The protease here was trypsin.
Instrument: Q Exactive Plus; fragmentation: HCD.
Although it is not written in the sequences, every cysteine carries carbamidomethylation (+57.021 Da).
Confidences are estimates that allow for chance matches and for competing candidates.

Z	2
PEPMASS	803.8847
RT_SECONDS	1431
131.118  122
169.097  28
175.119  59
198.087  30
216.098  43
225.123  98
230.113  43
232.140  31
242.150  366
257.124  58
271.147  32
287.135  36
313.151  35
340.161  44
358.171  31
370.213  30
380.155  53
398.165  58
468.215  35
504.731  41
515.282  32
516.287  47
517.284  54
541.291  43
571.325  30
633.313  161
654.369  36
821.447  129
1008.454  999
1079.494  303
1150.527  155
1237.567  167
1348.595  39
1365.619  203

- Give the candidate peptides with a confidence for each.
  {"IQQSAAPYDAAMQGR": "99%"}

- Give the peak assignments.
  169.097 internal AP, 175.119 y1, 198.087 internal QS-H2O, 216.098 internal QS, 225.123 b2-NH3, 230.113 internal SAA, 232.140 y2, 242.150 b2, 257.124 internal QQ, 287.135 internal QSA, 358.171 internal QSAA, 504.731 y9++, 633.313 y6, 1008.454 y9, 1079.494 y10, 1150.527 y11, 1237.567 y12, 1348.595 y13-NH3, 1365.619 y13

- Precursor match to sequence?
  By calculation the m/z is 803.8857, which means an error of -1.3 ppm.

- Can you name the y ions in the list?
  y1, y2, y6, y9, y10, y11, y12 and y13.

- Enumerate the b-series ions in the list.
  b2.

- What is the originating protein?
  CBM-cenC domain-containing protein (CCNA_01604, A0A0H3C9V4), residues 123 to 137.